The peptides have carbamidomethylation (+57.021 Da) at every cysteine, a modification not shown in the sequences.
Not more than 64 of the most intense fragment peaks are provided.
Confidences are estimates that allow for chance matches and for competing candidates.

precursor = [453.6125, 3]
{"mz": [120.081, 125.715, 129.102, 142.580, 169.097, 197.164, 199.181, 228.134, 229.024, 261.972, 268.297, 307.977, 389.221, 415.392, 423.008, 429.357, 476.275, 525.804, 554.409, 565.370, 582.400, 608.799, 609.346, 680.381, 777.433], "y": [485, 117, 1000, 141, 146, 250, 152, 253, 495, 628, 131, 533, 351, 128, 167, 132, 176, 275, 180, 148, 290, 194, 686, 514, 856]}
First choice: KLLNLPASLRPH (90%)
Modifications: none
Chemical formula: C62H107N19O15
Monoisotopic mass: 1357.8194 Da
Error: -2.7 ppm
Explained intensity: 34%
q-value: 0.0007
Source protein: Trafficking protein particle complex subunit 9 (TRAPPC9, Q96Q05)
Protein positions: 544-555
Residues whose order the peaks leave open: K1-L5, S8-H12
Peaks accounted for: 609.35 is y5+, 680.38 is y6+ +A, 777.43 is y7+ +P, 389.22 is y7++, 582.40 is b5+, 565.37 is b5-NH3+

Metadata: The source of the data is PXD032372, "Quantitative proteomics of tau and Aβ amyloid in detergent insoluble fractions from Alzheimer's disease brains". This one is from Homo sapiens. Sample conditions: material: frontal cortex; clinical group: Alzheimer's disease. Proteolysis: Lys-N. Fragment spectra were generated by HCD and measured on Orbitrap Eclipse.